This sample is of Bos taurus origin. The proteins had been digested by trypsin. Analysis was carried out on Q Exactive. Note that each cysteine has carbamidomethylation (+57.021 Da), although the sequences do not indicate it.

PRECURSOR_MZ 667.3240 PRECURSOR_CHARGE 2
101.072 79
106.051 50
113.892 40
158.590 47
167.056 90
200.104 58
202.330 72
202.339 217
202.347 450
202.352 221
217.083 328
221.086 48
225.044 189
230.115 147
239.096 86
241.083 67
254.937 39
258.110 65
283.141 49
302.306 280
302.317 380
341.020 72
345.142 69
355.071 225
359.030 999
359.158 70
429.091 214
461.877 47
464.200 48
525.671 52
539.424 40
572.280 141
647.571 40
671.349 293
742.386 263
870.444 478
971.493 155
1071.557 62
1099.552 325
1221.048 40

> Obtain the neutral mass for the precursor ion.
1332.633 Da. Working: subtract the proton mass 1.00728 from the m/z, then multiply by 2.

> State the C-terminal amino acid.
S, serine.

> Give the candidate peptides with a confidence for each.
RTGQEVAQTQES
Est. probability: 99%

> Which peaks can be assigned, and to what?
Q immonium at 101.072, y1 at 106.051, y2-H2O at 217.083, y3-H2O at 345.142, internal-TQE at 359.158, y4 at 464.200, b5 at 572.280, b6 at 671.349, b7 at 742.386, b8 at 870.444, b9 at 971.493, a10 at 1071.557, b10 at 1099.552

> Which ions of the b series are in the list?
b5, b6, b7, b8, b9 and b10.